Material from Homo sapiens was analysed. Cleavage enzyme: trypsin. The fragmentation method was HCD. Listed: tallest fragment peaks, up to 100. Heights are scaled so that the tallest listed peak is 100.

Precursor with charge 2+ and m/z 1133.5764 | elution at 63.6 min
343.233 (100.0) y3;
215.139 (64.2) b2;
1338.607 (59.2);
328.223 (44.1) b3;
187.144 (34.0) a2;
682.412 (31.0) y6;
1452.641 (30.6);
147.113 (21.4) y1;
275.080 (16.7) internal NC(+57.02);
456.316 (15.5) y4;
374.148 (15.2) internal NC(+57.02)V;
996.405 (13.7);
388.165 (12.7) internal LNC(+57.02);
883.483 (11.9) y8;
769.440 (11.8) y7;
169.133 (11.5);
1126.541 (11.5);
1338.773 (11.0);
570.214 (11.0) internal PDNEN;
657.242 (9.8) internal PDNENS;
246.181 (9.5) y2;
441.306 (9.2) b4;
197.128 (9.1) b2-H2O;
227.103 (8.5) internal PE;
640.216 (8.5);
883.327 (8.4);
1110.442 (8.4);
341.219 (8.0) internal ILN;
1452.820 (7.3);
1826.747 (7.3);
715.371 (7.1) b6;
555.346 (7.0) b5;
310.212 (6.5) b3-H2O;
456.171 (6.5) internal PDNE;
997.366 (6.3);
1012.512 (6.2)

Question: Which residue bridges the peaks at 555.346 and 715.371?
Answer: Taking the difference yields 160.025, in agreement with cysteine (C) with carbamidomethylation, residue mass 160.031.

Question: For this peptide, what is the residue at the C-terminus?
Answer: Lysine, symbol K.

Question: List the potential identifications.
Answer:
  TLILNC(+57.02)VNPDNENSPEIPVK (0.99)

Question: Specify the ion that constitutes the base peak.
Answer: At m/z 343.233: y3, corresponding to the last 3 residues (PVK), charge 1+.

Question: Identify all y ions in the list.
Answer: y1, y2, y3, y4, y6, y7 and y8.